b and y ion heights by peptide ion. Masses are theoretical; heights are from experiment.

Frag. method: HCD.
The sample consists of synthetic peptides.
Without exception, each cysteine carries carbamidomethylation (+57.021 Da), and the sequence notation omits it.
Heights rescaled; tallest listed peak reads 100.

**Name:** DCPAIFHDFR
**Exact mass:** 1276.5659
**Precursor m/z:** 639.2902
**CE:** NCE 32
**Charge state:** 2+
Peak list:
175.119 = 4 (y1)
276.065 = 38 (b2)
322.187 = 60 (y2)
361.174 = 3 (y5^2)
373.118 = 5 (b3)
417.716 = 7 (y6^2)
437.214 = 8 (y3)
444.155 = 17 (b4)
453.235 = 7 (y7^2)
501.761 = 82 (y8^2)
557.239 = 5 (b5)
574.273 = 21 (y4)
581.777 = 9 (y9^2)
704.307 = 3 (b6)
721.342 = 60 (y5)
834.426 = 32 (y6)
841.366 = 2 (b7)
905.463 = 21 (y7)
956.393 = 5 (b8)
1002.516 = 100 (y8)

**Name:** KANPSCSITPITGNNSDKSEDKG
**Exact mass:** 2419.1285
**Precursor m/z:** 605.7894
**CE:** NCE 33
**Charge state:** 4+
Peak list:
200.139 = 2 (b2)
204.134 = 12 (y2)
249.637 = 5 (b5^2)
314.182 = 10 (b3)
319.161 = 13 (y3)
373.169 = 4 (b7^2)
448.204 = 2 (y4)
480.234 = 44 (b9^2)
487.899 = 40 (y14^3)
498.267 = 5 (b5)
521.581 = 11 (y15^3)
535.236 = 9 (y5)
575.752 = 14 (y11^2)
626.276 = 62 (y12^2)
658.298 = 10 (b6)
663.331 = 7 (y6)
664.337 = 2 (b13^2)
682.818 = 19 (y13^2)
701.332 = 1 (b20^3)
731.344 = 100 (y14^2)
745.330 = 36 (b7)
778.358 = 3 (y7)
781.868 = 22 (y15^2)
782.373 = 19 (b22^3)
858.414 = 26 (b8)
865.390 = 3 (y8)
959.461 = 11 (b9)
979.433 = 3 (y9)
1150.497 = 6 (y11)
1251.545 = 11 (y12)
1364.629 = 1 (y13)

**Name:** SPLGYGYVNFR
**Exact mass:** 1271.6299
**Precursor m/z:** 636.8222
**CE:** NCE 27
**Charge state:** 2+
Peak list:
175.119 = 3 (y1)
185.092 = 36 (b2)
298.176 = 20 (b3)
322.187 = 2 (y2)
355.198 = 21 (b4)
436.230 = 8 (y3)
459.727 = 3 (y7^2)
488.238 = 1 (y8^2)
518.261 = 14 (b5)
535.299 = 12 (y4)
544.780 = 6 (y9^2)
575.282 = 3 (b6)
593.306 = 37 (y10^2)
698.362 = 13 (y5)
738.346 = 3 (b7)
755.383 = 69 (y6)
837.414 = 2 (b8)
918.447 = 36 (y7)
975.468 = 100 (y8)
1088.552 = 33 (y9)
1098.526 = 1 (b10)

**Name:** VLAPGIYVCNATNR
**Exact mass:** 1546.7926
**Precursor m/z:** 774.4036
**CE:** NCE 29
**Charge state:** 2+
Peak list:
175.119 = 2 (y1)
213.160 = 33 (b2)
284.197 = 8 (b3)
289.162 = 2 (y2)
390.210 = 4 (y3)
438.271 = 3 (b5)
461.247 = 4 (y4)
499.230 = 2 (y8^2)
551.355 = 3 (b6)
575.290 = 6 (y5)
632.809 = 100 (y11^2)
668.327 = 22 (y12^2)
735.320 = 26 (y6)
834.389 = 23 (y7)
997.452 = 41 (y8)
1110.536 = 5 (y9)
1167.557 = 11 (y10)
1264.610 = 27 (y11)
1335.647 = 6 (y12)

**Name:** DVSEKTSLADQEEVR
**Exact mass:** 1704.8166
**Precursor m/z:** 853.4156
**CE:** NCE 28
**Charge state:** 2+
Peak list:
175.119 = 17 (y1)
215.103 = 28 (b2)
274.187 = 24 (y2)
302.135 = 13 (b3)
403.230 = 9 (y3)
431.177 = 13 (b4)
532.273 = 7 (y4)
559.272 = 9 (b5)
638.331 = 37 (y11^2)
660.320 = 61 (b6)
702.852 = 11 (y12^2)
746.368 = 50 (y13^2)
747.352 = 17 (b7)
775.358 = 26 (y6)
795.902 = 24 (y14^2)
846.395 = 59 (y7)
860.436 = 7 (b8)
931.473 = 4 (b9)
959.479 = 26 (y8)
1046.500 = 80 (b10)
1147.559 = 100 (y10)
1275.654 = 17 (y11)
1404.697 = 2 (y12)
1491.729 = 4 (y13)

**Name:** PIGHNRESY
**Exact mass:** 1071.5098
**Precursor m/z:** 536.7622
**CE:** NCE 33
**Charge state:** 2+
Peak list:
182.081 = 4 (y1)
211.144 = 9 (b2)
268.166 = 5 (b3)
269.113 = 2 (y2)
402.709 = 2 (b7^2)
403.183 = 10 (y6^2)
405.224 = 2 (b4)
431.694 = 16 (y7^2)
446.225 = 6 (b8^2)
488.236 = 15 (y8^2)
554.257 = 2 (y4)
668.300 = 15 (y5)
805.359 = 12 (y6)
862.380 = 100 (y7)
975.464 = 22 (y8)

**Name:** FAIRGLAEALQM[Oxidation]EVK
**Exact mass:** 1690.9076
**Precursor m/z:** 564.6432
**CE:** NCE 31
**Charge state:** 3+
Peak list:
147.113 = 30 (y1)
219.113 = 16 (b2)
246.181 = 16 (y2)
325.663 = 8 (y5^2)
329.705 = 7 (b6^2)
365.224 = 6 (b7^2)
375.224 = 10 (y3)
382.205 = 21 (y6^2)
417.723 = 7 (y7^2)
429.745 = 28 (b8^2)
465.264 = 22 (b9^2)
488.298 = 3 (b4)
522.259 = 39 (y4)
545.319 = 3 (b5)
650.318 = 100 (y5)
658.404 = 32 (b6)
680.866 = 6 (y12^2)
729.441 = 60 (b7)
737.408 = 41 (y13^2)
763.402 = 62 (y6)
772.927 = 35 (y14^2)
834.439 = 49 (y7)
858.483 = 94 (b8)
929.520 = 99 (b9)
963.482 = 14 (y8)
1034.519 = 3 (y9)
1042.604 = 18 (b10)
1170.663 = 6 (b11)

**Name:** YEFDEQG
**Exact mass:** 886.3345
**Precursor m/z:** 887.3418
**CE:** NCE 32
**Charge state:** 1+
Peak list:
204.098 = 20 (y2)
293.113 = 100 (b2)
333.140 = 2 (y3)
440.182 = 7 (b3)
448.167 = 3 (y4)
555.209 = 21 (b4)
595.236 = 4 (y5)
684.251 = 6 (b5)
812.310 = 2 (b6)

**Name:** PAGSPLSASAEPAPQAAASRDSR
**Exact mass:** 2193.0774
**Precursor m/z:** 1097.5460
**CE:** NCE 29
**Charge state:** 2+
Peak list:
262.151 = 100 (y2)
968.468 = 14 (b11)
1226.624 = 29 (y12)
1932.941 = 29 (b21)

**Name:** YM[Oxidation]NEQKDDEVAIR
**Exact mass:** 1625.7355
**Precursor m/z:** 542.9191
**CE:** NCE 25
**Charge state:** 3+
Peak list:
175.119 = 5 (y1)
229.658 = 2 (y4^2)
288.203 = 5 (y2)
311.106 = 17 (b2)
359.240 = 28 (y3)
425.149 = 3 (b3)
458.309 = 22 (y4)
463.190 = 7 (b7^2)
473.254 = 8 (y8^2)
520.703 = 10 (b8^2)
554.192 = 6 (b4)
585.224 = 10 (b9^2)
587.351 = 12 (y5)
601.804 = 5 (y10^2)
634.759 = 4 (b10^2)
658.826 = 100 (y11^2)
682.250 = 4 (b5)
702.378 = 10 (y6)
732.343 = 40 (y12^2)
817.405 = 14 (y7)
945.500 = 4 (y8)
1073.559 = 2 (y9)
1169.442 = 4 (b9)